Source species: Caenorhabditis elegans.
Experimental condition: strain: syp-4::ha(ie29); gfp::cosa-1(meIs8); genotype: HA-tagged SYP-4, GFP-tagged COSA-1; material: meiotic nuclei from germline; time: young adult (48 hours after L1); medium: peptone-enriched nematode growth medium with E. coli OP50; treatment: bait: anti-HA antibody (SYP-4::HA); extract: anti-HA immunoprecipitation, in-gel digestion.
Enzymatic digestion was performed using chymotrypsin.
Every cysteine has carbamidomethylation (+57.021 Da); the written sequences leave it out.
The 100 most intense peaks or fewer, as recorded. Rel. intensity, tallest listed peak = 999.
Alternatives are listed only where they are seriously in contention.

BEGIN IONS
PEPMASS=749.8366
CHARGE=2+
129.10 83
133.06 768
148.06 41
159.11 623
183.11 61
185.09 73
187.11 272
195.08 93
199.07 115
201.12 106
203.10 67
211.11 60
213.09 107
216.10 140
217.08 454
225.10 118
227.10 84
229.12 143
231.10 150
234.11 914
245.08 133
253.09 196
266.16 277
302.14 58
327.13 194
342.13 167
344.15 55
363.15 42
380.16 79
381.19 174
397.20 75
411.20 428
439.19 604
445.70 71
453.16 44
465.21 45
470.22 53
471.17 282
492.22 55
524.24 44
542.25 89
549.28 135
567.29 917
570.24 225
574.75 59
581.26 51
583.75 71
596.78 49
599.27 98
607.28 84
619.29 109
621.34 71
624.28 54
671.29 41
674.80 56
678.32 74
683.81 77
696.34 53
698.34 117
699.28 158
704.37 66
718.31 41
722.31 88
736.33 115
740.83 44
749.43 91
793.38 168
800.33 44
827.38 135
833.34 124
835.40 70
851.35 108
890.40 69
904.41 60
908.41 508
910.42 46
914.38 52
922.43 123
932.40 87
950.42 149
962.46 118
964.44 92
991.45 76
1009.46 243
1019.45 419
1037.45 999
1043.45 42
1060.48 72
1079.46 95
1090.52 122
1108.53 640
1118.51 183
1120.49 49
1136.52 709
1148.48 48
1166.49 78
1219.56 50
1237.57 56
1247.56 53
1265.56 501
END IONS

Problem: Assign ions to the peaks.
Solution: {"133.06": "y1+ +N", "234.11": "y2+ +T", "363.15": "y3+ +E", "1060.48": "y9+", "599.27": "y10++ +H", "187.11": "b2+ +SV", "302.14": "b3+ +D", "439.19": "b4+ +H", "567.29": "b5+ +K", "793.38": "b7+ +PE", "397.20": "b7++", "908.41": "b8+ +D", "1037.45": "b9+ +E", "1136.52": "b10+ +V", "1265.56": "b11+ +E", "683.81": "b12++ +T", "216.10": "y2-H2O+", "217.08": "y2-NH3+", "914.38": "y8-H2O+", "1043.45": "y9-NH3+", "549.28": "b5-H2O+", "890.40": "b8-H2O+", "445.70": "b8-H2O++", "1019.45": "b9-H2O+", "1118.51": "b10-H2O+", "1247.56": "b11-H2O+", "624.28": "b11-H2O++", "674.80": "b12-H2O++", "159.11": "a2+", "411.20": "a4+", "1009.46": "a9+", "1108.53": "a10+", "1237.57": "a11+", "740.83": "prec-H2O++", "201.12": "int(EV-CO)", "203.10": "int(ET-CO)", "211.11": "int(EV-H2O)", "213.09": "int(ET-H2O)", "225.10": "int(DH-CO)", "227.10": "int(PE)", "229.12": "int(EV)", "231.10": "int(ET)", "245.08": "int(ED)", "253.09": "int(DH)", "266.16": "int(HK)", "342.13": "int(PED)", "344.15": "int(DEV)", "381.19": "int(DHK)", "470.22": "int(KPED)", "471.17": "int(PEDE)", "570.24": "int(PEDEV)", "699.28": "int(PEDEVE)"}

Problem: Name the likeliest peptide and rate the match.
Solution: SVDHKPEDEVETN (firm)

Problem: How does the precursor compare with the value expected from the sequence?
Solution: We calculate m/z 749.8364, so the error is +0.2 ppm.